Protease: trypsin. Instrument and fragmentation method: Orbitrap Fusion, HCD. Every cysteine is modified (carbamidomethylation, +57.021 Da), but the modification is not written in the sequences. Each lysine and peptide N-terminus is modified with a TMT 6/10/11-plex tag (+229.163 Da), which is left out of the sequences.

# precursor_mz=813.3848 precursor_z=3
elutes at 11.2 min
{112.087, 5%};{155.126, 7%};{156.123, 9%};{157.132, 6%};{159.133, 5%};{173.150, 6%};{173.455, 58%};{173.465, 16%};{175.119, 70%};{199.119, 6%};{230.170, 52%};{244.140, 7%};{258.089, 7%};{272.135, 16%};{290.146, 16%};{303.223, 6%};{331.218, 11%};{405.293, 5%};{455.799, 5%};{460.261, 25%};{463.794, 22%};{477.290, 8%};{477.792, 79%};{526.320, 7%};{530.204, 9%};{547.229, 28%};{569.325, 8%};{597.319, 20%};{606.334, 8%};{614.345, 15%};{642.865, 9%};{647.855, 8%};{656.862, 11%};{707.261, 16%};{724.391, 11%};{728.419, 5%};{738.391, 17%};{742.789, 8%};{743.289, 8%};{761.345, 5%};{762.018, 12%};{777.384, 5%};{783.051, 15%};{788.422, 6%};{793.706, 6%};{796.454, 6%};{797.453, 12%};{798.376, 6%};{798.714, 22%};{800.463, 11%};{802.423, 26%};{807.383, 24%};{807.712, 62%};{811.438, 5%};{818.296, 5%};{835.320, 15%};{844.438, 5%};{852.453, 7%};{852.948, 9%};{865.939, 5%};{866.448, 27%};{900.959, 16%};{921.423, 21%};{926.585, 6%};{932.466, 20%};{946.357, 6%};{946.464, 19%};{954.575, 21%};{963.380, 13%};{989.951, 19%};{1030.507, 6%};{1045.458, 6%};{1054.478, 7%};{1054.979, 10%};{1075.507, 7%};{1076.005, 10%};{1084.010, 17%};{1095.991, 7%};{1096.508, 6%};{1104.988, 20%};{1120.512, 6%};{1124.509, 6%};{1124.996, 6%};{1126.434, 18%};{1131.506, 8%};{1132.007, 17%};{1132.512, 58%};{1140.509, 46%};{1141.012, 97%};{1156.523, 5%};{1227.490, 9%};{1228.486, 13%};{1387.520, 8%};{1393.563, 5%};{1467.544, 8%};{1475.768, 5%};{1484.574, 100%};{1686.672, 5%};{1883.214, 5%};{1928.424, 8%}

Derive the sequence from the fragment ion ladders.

The uncharged mass of the precursor at m/z 813.3848 (3+) is 2437.133 Da.

y ions read from the C-terminal end; the starting point is water plus a proton (19.018):
y1 175.119: +156.101 = R
y2 290.146: +115.027 = a gap consistent with D
y4 547.229: +257.083 = possibly C(+57.02) + P, or E + Q (order not shown)
y5 707.261: +160.032 = C(+57.02)
y6 835.320: +128.059 = Q
y7 963.380: +128.060 = Q
y8 1126.434: +163.054 = Y
y9 1227.490: +101.056 = T
y10 1387.520: +160.030 = C(+57.02)
y11 1484.574: +97.054 = P
Mass difference, last y ion to MH+: 953.57 = a gap, not read here

Reading the b ions from the N-terminus, with a proton (1.007) as the start:
b1 331.218: +330.211 = T with the terminal +229.16
b2 460.261: +129.043 = E
b3 597.319: +137.058 = H
b4 954.575: +357.256 = K(+229.16)
b ion 1475.768: +521.193 = a gap, not read here

Sequence with mass gaps: TEHKPCTYQQC[gap 257.083][gap 115.027]R.

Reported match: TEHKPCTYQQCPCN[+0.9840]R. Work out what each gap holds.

257.083 Da is PC[+57.0215], whose residues add up to 257.083.
115.027 Da is N[+0.9840], whose residues add up to 115.027.
Its calculated mass is 2437.134 Da, and the precursor gives 2437.133.

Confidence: high, 99%
Peaks accounted for: imm. R-NH3 (112.087); y1 (175.119); cleaved tag (230.170); int PC (258.089); y2-H2O (272.135); y2 (290.146); a1 (303.223); b1 (331.218); b2 (460.261); b4 2+ (477.792); b5 2+ (526.320); y4-NH3 (530.204); y4 (547.229); a3 (569.325); b3 (597.319); b6 2+ (606.334); b7-H2O 2+ (647.855); b7 2+ (656.862); y5 (707.261); b8 2+ (738.391); y11 2+ (742.789); y11 2+ M+1 (743.289); b9 2+ (802.423); precursor-H2O 3+ (807.383); precursor-NH3 3+ (807.712); y6-NH3 (818.296); y6 (835.320); b10 2+ (866.448); y12 2+ (921.423); a4 (926.585); y7-NH3 (946.357); b11 2+ (946.464); b4 (954.575); y7 (963.380); y13 2+ (989.951); y14-H2O 2+ (1045.458); y14 2+ (1054.478); y14 2+ M+1 (1054.979); y8 (1126.434); b14 2+ (1132.512); y9 (1227.490); y9 M+1 (1228.486); y10 (1387.520); y11-NH3 (1467.544); b8 (1475.768); y11 (1484.574)